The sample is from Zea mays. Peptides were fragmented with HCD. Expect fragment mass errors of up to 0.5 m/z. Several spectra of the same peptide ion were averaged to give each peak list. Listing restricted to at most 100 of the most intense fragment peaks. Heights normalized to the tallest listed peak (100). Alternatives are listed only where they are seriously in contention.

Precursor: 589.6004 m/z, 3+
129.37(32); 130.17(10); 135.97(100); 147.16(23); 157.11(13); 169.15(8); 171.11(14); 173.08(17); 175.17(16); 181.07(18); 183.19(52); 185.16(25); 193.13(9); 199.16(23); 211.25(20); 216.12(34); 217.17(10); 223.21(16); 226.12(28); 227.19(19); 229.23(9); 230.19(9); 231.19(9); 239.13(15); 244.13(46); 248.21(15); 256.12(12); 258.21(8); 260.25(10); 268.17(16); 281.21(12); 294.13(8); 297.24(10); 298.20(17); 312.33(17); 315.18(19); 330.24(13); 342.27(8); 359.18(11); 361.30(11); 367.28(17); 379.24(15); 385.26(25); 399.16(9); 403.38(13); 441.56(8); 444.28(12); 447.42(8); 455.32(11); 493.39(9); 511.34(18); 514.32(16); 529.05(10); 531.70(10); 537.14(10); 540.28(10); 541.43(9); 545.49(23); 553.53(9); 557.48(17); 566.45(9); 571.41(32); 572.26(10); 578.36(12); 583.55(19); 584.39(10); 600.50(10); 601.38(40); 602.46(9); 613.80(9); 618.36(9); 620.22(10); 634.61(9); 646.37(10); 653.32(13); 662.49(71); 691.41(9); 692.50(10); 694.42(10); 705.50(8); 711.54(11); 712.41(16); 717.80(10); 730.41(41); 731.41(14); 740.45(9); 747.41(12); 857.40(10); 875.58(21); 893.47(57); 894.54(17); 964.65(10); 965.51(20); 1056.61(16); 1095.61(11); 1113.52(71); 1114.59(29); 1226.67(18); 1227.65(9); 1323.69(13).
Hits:
1. NEAEPLGYYESEHTK (prob. 99%)
Chemical formula: C77H111N19O29
Intensity explained: 47%
Bond coverage: 13 of 14
Annotation:
147.16  y1
248.21  y2
385.26  y3
514.32  y4
601.38  y5
730.41  y6
893.47  y7
447.42  y7^2
529.05  y8^2
1113.52  y9
557.48  y9^2
1226.67  y10
613.80  y10^2
1323.69  y11
662.49  y11^2
244.13  b2
315.18  b3
444.28  b4
230.19  y2-H2O
231.19  y2-NH3
367.28  y3-H2O
712.41  y6-H2O
226.12  b2-H2O
298.20  b3-NH3
216.12  a2
135.97  imm Y
602.46  y5+i
731.41  y6+i
894.54  y7+i
1114.59  y9+i
1227.65  y10+i